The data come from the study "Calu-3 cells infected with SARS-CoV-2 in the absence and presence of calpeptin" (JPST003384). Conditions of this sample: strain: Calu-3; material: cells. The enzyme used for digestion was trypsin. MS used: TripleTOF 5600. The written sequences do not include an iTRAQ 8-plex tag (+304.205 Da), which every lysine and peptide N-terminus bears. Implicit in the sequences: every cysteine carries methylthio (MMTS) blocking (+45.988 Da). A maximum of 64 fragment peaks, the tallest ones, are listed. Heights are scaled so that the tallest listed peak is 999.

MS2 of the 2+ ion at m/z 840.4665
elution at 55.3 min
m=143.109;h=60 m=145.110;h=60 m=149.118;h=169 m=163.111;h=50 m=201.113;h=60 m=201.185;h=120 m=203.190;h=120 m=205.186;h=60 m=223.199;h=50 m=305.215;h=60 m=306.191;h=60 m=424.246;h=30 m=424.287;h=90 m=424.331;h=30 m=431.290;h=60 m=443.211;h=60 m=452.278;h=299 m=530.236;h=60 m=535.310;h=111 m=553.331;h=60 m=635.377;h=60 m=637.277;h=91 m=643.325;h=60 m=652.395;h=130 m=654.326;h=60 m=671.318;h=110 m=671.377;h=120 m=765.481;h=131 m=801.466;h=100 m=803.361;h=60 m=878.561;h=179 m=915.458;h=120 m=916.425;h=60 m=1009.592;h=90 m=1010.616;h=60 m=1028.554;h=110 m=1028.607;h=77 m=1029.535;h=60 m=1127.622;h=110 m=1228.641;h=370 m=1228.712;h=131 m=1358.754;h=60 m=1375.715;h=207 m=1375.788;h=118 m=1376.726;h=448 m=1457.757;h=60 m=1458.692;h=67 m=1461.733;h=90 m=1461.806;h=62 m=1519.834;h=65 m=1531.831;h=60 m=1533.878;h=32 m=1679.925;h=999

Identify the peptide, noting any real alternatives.
#1 FTVLLMPNGPMR (99%)

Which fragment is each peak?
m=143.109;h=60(none) m=145.110;h=60(none) m=149.118;h=169(none) m=163.111;h=50(none) m=201.113;h=60(none) m=201.185;h=120(none) m=203.190;h=120(none) m=205.186;h=60(none) m=223.199;h=50(none) m=305.215;h=60(none) m=306.191;h=60(none) m=424.246;h=30(none) m=424.287;h=90(a1) m=424.331;h=30(none) m=431.290;h=60(none) m=443.211;h=60(y4-NH3) m=452.278;h=299(b1) m=530.236;h=60(none) m=535.310;h=111(b2-H2O) m=553.331;h=60(b2) m=635.377;h=60(none) m=637.277;h=91(none) m=643.325;h=60(none) m=652.395;h=130(b3) m=654.326;h=60(none) m=671.318;h=110(y6) m=671.377;h=120(none) m=765.481;h=131(b4) m=801.466;h=100(none) m=803.361;h=60(none) m=878.561;h=179(b5) m=915.458;h=120(y8) m=916.425;h=60(none) m=1009.592;h=90(b6) m=1010.616;h=60(none) m=1028.554;h=110(y9) m=1028.607;h=77(none) m=1029.535;h=60(none) m=1127.622;h=110(y10) m=1228.641;h=370(y11) m=1228.712;h=131(none) m=1358.754;h=60(none) m=1375.715;h=207(none) m=1375.788;h=118(none) m=1376.726;h=448(none) m=1457.757;h=60(none) m=1458.692;h=67(none) m=1461.733;h=90(none) m=1461.806;h=62(none) m=1519.834;h=65(none) m=1531.831;h=60(none) m=1533.878;h=32(none) m=1679.925;h=999(parent)